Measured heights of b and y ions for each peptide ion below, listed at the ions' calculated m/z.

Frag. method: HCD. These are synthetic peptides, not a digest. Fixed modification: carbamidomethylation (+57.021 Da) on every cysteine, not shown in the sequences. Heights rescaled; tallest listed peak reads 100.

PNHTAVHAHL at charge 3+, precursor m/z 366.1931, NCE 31
```
- 132.102/19 y1
- 175.085/7 b3²⁺
- 212.103/12 b2
- 225.608/14 b4²⁺
- 239.132/8 y4²⁺
- 261.127/2 b5²⁺
- 269.161/100 y2
- 288.666/3 y5²⁺
- 340.198/31 y3
- 349.162/23 b3
- 450.210/11 b4
- 477.257/22 y4
- 500.260/3 y9²⁺
- 521.247/17 b5
- 576.325/9 y5
- 620.315/15 b6
- 647.362/9 y6
- 748.410/11 y7
- 757.374/5 b7
- 828.411/3 b8
```

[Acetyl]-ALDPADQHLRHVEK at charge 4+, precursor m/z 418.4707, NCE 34
```
- 147.113/36 y1
- 227.139/16 b2
- 276.155/23 y2
- 334.696/2 y5²⁺
- 342.166/2 b3
- 375.224/13 y3
- 391.238/5 y6²⁺
- 411.555/6 y10³⁺
- 443.906/72 y11³⁺
- 459.767/18 y7²⁺
- 482.248/2 y12³⁺
- 512.283/10 y4
- 523.796/26 y8²⁺
- 581.310/43 y9²⁺
- 616.828/100 y10²⁺
- 665.355/58 y11²⁺
- 668.384/13 y5
- 722.868/4 y12²⁺
- 781.468/14 y6
- 918.527/12 y7
- 1046.585/4 y8
- 1161.612/3 y9
```

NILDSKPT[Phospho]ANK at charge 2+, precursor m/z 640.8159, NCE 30
```
- 147.113/27 y1
- 228.134/100 b2
- 261.156/8 y2
- 332.193/7 y3
- 341.218/20 b3
- 456.245/10 b4
- 527.252/23 y9²⁺
- 583.794/13 y10²⁺
- 610.260/17 y5
- 671.372/6 b6
- 825.387/26 y7
- 940.414/46 y8
- 1020.476/7 b9
- 1053.498/78 y9
```

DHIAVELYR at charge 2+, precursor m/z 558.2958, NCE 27
```
- 175.119/4 y1
- 253.093/100 b2
- 338.182/4 y2
- 366.177/44 b3
- 437.214/13 b4
- 451.266/5 y3
- 500.782/17 y8²⁺
- 536.283/5 b5
- 580.309/13 y4
- 665.325/2 b6
- 679.377/18 y5
- 750.414/77 y6
- 778.409/2 b7
- 863.499/51 y7
```

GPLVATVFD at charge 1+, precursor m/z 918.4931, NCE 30
```
- 155.081/33 b2
- 268.166/100 b3
- 281.113/34 y2
- 367.234/66 b4
- 380.182/5 y3
- 539.319/43 b6
- 638.387/18 b7
```

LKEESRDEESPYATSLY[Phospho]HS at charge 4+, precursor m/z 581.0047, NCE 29
```
- 242.186/16 b2
- 243.109/21 y2
- 300.115/5 y4²⁺
- 343.631/9 y5²⁺
- 394.155/18 y6²⁺
- 401.854/6 b10³⁺
- 486.138/34 y3
- 599.223/44 y4
- 602.278/100 b10²⁺
- 650.804/61 b11²⁺
- 686.255/75 y5
- 732.336/73 b12²⁺
- 767.855/40 b13²⁺
- 787.302/52 y6
- 858.339/23 y7
```

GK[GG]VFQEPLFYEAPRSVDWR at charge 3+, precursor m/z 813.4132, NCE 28
```
- 175.119/4 y1
- 300.167/22 b2
- 361.198/99 y2
- 399.235/31 b3
- 402.206/1 b6²⁺
- 493.762/4 y8²⁺
- 546.303/9 b4
- 558.283/1 y9²⁺
- 639.815/3 y10²⁺
- 674.362/6 b5
- 713.349/4 y11²⁺
- 769.891/2 y12²⁺
- 803.405/8 b6
- 818.427/55 y6
- 882.939/33 y14²⁺
- 946.968/32 y15²⁺
- 986.517/1 y8
- 1020.502/100 y16²⁺
- 1039.521/7 b17²⁺
- 1070.036/69 y17²⁺
- 1160.610/2 b9
```

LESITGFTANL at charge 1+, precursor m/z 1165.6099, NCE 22
```
- 544.298/15 b5
- 565.298/26 y5
- 622.320/50 y6
- 723.367/100 y7
- 748.388/69 b7
- 836.451/19 y8
- 849.435/57 b8
- 920.472/71 b9
- 923.483/44 y9
- 1034.515/79 b10
```

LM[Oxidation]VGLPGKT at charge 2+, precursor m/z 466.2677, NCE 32
```
- 120.066/3 y1
- 248.160/10 y2
- 261.127/45 b2
- 305.182/6 y3
- 360.195/6 b3
- 402.235/100 y4
- 409.726/5 y8²⁺
- 417.217/16 b4
- 515.319/10 y5
- 530.301/6 b5
- 572.340/25 y6
- 671.409/42 y7
- 684.375/2 b7
- 818.444/9 y8
```

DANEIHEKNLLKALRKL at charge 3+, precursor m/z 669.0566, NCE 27
```
- 132.102/8 y1
- 187.071/14 b2
- 260.197/5 y2
- 301.114/9 b3
- 364.761/14 y6²⁺
- 416.298/4 y3
- 421.303/7 y7²⁺
- 430.157/31 b4
- 469.222/2 b8²⁺
- 477.845/3 y8²⁺
- 526.244/10 b9²⁺
- 529.382/11 y4
- 534.866/8 y9²⁺
- 543.241/6 b5
- 582.786/18 b10²⁺
- 598.914/12 y10²⁺
- 600.419/47 y5
- 639.328/16 b11²⁺
- 680.300/6 b6
- 703.375/13 b12²⁺
- 728.514/55 y6
- 731.964/100 y12²⁺
- 738.894/9 b13²⁺
- 788.506/42 y13²⁺
- 795.436/3 b14²⁺
- 809.342/6 b7
- 841.598/16 y7
- 853.028/16 y14²⁺
- 873.487/4 b15²⁺
- 910.049/22 y15²⁺
- 937.437/3 b8
- 1051.480/2 b9
- 1164.564/3 b10
- 1277.648/4 b11
```

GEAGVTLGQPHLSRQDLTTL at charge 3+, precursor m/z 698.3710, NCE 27
```
- 132.102/5 y1
- 187.071/77 b2
- 233.150/13 y2
- 258.108/24 b3
- 315.130/25 b4
- 334.197/4 y3
- 414.198/14 b5
- 447.281/2 y4
- 515.246/4 b6
- 592.325/5 y10²⁺
- 624.323/1 b13²⁺
- 628.330/3 b7
- 640.852/36 y11²⁺
- 690.367/2 y6
- 702.373/4 b14²⁺
- 704.881/3 y12²⁺
- 733.392/39 y13²⁺
- 766.402/7 b15²⁺
- 789.934/28 y14²⁺
- 840.457/100 y15²⁺
- 846.468/3 y7
- 880.458/2 b17²⁺
- 889.992/13 y16²⁺
- 918.502/35 y17²⁺
- 930.982/2 b18²⁺
- 933.500/12 y8
- 954.021/28 y18²⁺
- 1046.584/9 y9
- 1183.643/4 y10
- 1280.696/35 y11
- 1408.754/2 y12
- 1465.776/5 y13
```